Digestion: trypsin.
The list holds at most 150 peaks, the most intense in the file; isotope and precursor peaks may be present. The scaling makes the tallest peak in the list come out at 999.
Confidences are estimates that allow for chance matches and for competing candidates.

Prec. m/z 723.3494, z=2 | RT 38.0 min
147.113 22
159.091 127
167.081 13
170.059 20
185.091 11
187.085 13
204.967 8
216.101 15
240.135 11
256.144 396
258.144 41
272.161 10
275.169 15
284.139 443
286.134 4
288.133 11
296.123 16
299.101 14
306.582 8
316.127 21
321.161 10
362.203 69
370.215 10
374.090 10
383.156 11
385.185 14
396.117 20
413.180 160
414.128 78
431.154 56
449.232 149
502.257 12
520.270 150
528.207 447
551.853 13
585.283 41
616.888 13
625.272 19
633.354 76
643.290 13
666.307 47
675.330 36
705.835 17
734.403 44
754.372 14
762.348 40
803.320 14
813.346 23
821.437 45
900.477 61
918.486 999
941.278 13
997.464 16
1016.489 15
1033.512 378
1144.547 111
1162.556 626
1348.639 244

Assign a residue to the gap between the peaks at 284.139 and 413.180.
That is a gap of 129.041, so it matches glutamate (E) (residue mass 129.043).

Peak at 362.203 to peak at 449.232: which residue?
Gap 87.029: serine (S), residue mass 87.032.

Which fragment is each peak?
147.113 is y1 | 275.169 is y2 | 362.203 is y3 | 449.232 is y4 | 520.270 is y5 | 633.354 is y6 | 734.403 is y7 | 821.437 is y8 | 918.486 is y9 | 1033.512 is y10 | 1162.556 is y11 | 1348.639 is y12 | 284.139 is b2 | 413.180 is b3 | 528.207 is b4 | 813.346 is b7 | 997.464 is b9 | 258.144 is y2-NH3 | 502.257 is y5-H2O | 900.477 is y9-H2O | 1016.489 is y10-NH3 | 1144.547 is y11-H2O | 666.307 is y12-NH3^2 | 256.144 is a2 | 385.185 is a3 | 167.081 is PS-H2O internal | 185.091 is PS internal | 272.161 is LAS internal | 288.133 is WE-CO internal | 316.127 is WE internal | 431.154 is WED internal | 159.091 is imm. W

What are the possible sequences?
PWEDPSTLASSQK
Probability: 99%
Alternatives: none found